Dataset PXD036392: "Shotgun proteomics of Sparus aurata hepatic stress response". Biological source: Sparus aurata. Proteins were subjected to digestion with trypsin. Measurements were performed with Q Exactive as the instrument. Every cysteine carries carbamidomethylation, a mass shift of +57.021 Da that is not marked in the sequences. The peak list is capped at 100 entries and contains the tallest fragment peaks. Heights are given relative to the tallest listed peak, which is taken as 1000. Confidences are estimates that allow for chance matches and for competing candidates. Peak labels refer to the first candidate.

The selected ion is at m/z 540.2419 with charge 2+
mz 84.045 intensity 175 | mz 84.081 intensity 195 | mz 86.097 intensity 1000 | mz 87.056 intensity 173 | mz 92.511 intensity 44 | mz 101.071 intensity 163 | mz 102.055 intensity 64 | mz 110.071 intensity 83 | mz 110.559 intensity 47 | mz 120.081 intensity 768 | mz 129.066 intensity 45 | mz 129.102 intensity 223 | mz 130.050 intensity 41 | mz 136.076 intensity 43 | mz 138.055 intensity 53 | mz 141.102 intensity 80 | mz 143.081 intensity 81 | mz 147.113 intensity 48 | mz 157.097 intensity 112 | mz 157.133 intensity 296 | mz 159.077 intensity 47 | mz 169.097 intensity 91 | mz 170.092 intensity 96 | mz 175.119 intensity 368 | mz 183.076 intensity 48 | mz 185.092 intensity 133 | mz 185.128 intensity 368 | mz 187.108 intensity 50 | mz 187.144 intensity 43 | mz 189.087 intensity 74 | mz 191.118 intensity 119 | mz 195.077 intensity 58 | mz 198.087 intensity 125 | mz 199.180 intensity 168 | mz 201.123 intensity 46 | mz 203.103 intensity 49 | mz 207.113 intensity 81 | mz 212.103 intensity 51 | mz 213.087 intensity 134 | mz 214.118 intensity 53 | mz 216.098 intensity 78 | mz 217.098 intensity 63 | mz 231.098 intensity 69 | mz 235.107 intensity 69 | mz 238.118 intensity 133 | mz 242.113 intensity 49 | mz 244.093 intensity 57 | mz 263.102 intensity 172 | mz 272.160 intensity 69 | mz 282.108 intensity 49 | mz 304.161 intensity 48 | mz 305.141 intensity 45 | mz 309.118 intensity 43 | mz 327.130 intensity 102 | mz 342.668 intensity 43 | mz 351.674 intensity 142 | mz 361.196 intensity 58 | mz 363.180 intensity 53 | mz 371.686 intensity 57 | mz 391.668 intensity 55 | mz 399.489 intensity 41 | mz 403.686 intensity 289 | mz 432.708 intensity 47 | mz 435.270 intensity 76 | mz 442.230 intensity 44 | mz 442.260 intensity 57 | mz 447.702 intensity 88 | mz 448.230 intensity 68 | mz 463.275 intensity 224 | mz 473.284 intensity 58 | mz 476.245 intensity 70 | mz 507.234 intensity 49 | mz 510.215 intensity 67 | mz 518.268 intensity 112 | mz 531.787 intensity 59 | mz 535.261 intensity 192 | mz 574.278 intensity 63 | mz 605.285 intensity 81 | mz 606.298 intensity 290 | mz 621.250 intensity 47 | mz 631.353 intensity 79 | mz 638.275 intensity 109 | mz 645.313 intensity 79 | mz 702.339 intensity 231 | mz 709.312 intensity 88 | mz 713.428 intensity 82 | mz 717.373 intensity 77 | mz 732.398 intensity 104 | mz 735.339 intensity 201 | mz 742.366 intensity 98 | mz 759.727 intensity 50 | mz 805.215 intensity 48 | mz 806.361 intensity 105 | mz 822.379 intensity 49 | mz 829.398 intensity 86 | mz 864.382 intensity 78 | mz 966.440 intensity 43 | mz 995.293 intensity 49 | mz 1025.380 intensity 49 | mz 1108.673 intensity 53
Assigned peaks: 84.045 = Imm-E-H2O; 87.056 = a2; 102.055 = Imm-E; 175.119 = y1; 198.087 = b3-H2O; 216.098 = b3; 327.130 = b4-H2O; 361.196 = y2; 448.230 = y3; 535.261 = y4; 606.298 = y5; 735.339 = y6; 864.382 = y7
First choice: GGTEEASSWR
Certainty: almost certain, 99%
Modifications: none
Theoretical neutral mass: 1078.4680 Da
Cleavages seen: 7 of 9
Order taken from the database: G1-T3